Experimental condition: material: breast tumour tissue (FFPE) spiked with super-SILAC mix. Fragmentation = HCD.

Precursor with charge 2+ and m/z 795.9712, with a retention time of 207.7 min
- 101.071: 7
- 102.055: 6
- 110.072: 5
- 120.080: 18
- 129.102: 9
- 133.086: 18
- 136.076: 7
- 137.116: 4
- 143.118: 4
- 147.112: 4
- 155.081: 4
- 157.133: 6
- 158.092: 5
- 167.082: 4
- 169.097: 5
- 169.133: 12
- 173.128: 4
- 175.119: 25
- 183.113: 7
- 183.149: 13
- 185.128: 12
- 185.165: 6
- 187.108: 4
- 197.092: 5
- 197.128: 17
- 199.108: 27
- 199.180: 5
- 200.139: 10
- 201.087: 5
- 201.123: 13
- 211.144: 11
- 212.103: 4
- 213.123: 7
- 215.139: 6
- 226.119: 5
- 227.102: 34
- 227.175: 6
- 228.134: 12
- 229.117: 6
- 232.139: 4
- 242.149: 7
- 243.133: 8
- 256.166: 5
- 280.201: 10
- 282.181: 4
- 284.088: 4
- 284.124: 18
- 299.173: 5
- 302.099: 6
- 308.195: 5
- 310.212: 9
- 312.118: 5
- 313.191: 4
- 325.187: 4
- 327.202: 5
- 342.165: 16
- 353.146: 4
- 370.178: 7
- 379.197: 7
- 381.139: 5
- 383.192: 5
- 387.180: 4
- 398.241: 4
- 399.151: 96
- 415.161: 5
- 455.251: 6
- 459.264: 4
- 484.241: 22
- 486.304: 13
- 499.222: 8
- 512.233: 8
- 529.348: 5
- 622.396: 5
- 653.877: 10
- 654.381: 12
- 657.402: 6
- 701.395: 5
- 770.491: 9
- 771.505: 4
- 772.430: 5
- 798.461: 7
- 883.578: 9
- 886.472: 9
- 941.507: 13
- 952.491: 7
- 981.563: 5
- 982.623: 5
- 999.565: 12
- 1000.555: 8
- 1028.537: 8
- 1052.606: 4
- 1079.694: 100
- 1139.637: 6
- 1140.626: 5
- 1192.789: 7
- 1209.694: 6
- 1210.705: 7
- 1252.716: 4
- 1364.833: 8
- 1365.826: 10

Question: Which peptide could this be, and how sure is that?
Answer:
1) PEGDIPVLLQAVLAR - confident, 99%

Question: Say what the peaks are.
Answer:
imm. Q 101.071
imm. E 102.055
y1-NH3 158.092
y1 175.119
a2 199.108
b2 227.102
int(EGD-H2O) 284.088
b3 284.124
int(QAV) 299.173
int(EGD) 302.099
int(IPV) 310.212
b4-H2O 381.139
int(GDIP) 383.192
b4 399.151
a5 484.241
b5 512.233
y5 529.348
int(PVLLQA) 622.396
y6 657.402
y7 770.491
y8 883.578
y9 982.623
y10 1079.694
y11 1192.789
y13 1364.833
y13 isotope 1365.826

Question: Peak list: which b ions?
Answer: b2, b3, b4 and b5.